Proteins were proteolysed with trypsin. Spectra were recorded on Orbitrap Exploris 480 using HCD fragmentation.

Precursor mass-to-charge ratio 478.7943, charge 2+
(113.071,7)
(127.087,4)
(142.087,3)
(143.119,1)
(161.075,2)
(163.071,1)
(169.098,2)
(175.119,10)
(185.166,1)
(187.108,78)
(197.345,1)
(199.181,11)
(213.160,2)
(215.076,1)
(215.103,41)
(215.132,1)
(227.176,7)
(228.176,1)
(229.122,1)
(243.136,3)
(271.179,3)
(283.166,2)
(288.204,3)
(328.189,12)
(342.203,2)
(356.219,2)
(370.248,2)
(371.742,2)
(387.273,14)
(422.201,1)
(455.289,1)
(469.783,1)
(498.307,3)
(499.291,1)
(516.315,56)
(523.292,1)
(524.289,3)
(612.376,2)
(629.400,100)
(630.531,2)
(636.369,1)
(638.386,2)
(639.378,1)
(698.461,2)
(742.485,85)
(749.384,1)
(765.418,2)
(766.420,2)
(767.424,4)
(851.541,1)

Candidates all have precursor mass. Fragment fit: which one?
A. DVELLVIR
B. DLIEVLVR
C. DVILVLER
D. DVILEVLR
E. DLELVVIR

D - DVILEVLR. Matched b and y ions: 6 for A, 4 for B, 7 for C, 9 for D and 4 for E.

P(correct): 99%
Annotation:
y1 175.119
y2 288.204
y3 387.273
y4 516.315
y5 629.400
y6 742.485
y6++ 371.742
b2 215.103
b3 328.189
y2-NH3 271.179
y3-NH3 370.248
y4-H2O 498.307
y4-NH3 499.291
y5-NH3 612.376
a2 187.108
internal VI-CO 185.166
internal IL-CO 199.181
internal VI 213.160
internal IL 227.176
internal LE 243.136
internal LEV 342.203
internal ILE 356.219
internal VILE 455.289